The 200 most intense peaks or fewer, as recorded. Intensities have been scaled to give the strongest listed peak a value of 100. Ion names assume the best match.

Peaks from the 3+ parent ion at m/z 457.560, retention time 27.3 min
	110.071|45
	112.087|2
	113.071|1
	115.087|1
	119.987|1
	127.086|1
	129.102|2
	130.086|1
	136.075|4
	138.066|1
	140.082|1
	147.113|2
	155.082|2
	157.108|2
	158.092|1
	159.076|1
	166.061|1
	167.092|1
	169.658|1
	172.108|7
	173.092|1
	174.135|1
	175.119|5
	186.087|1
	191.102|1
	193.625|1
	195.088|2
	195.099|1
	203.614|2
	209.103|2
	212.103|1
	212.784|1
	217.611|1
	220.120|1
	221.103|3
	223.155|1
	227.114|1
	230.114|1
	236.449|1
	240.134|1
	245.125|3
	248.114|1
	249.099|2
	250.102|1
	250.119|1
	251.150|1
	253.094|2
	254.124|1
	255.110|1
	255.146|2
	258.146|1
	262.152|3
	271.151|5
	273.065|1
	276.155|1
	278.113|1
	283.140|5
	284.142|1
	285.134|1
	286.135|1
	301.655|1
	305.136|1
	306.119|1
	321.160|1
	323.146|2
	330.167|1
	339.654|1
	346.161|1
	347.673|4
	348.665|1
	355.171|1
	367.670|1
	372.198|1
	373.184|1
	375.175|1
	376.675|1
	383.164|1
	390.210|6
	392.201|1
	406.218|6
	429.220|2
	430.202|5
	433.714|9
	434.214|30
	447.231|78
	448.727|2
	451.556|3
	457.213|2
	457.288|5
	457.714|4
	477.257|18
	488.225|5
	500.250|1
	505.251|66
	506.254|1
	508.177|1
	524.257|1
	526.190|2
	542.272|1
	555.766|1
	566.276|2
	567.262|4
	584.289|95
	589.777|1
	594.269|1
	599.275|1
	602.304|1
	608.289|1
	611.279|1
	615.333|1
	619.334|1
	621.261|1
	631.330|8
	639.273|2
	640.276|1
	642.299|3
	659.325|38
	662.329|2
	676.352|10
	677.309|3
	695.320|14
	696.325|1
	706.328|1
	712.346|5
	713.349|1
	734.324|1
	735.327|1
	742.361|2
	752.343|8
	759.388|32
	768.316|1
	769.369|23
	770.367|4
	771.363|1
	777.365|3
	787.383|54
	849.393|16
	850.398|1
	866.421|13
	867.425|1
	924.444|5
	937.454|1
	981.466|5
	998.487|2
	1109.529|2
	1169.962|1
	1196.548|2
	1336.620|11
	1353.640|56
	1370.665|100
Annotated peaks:
  175.119 y1 +R
  262.152 y2 +S
  390.210 y3 +Q
  447.231 y4 +G
  584.289 y5 +H
  712.346 y6 +Q
  769.369 y7 +G
  866.421 y8 +P
  433.714 y8(2+)
  937.454 y9 +A
  271.151 b2 +RN
  434.214 b3 +Y
  217.611 b3(2+)
  505.251 b4 +A
  602.304 b5 +P
  301.655 b5(2+)
  659.325 b6 +G
  330.167 b6(2+)
  787.383 b7 +Q
  924.444 b8 +H
  981.466 b9 +G
  1109.529 b10 +Q
  1196.548 b11 +S
  157.108 y1-H2O
  158.092 y1-NH3
  245.125 y2-NH3
  372.198 y3-H2O
  373.184 y3-NH3
  429.220 y4-H2O
  430.202 y4-NH3
  566.276 y5-H2O
  567.262 y5-NH3
  695.320 y6-NH3
  347.673 y6-H2O(2+)
  752.343 y7-NH3
  376.675 y7-NH3(2+)
  849.393 y8-NH3
  599.275 y11-NH3(2+)
  254.124 b2-NH3
  488.225 b4-NH3
  642.299 b6-NH3
  321.160 b6-H2O(2+)
  589.777 b11-H2O(2+)
  406.218 a3
  477.257 a4
  631.330 a6
  759.388 a7
  451.556 prec-H2O(3+)
  1370.665 prec
  127.086 PG-CO internal
  155.082 PG internal
  167.092 HG-CO internal
  186.087 GQ internal
  195.088 HG internal
  250.119 NY-CO internal
  278.113 NY internal
  283.140 PGQ internal
  323.146 GQH internal
  110.071 imm H
  112.087 imm R-NH3
  136.075 imm Y
  284.142 PGQ internal+i
  506.254 b4+i
  696.325 y6-NH3+i
  713.349 y6+i
  770.367 y7+i
  771.363 y7+2i
  850.398 y8-NH3+i
  867.425 y8+i
Best candidate: RNYAPGQHGQSR (very high, 99%)
Modified residues: none
Formula: C56H87N23O18
Theoretical neutral mass: 1369.6599 Da
Bond coverage: 10 of 11
Stretches of unproven order: R1-N2
Probable second peptide in the scan: HDDGTLEK (2+), giving y1 147.113, b2 253.094, y2 276.155, b5 526.190, b6 639.273, b7 768.316, y7 777.365

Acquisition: Proteolysis: trypsin. Note that the instrument was Orbitrap Exploris 480.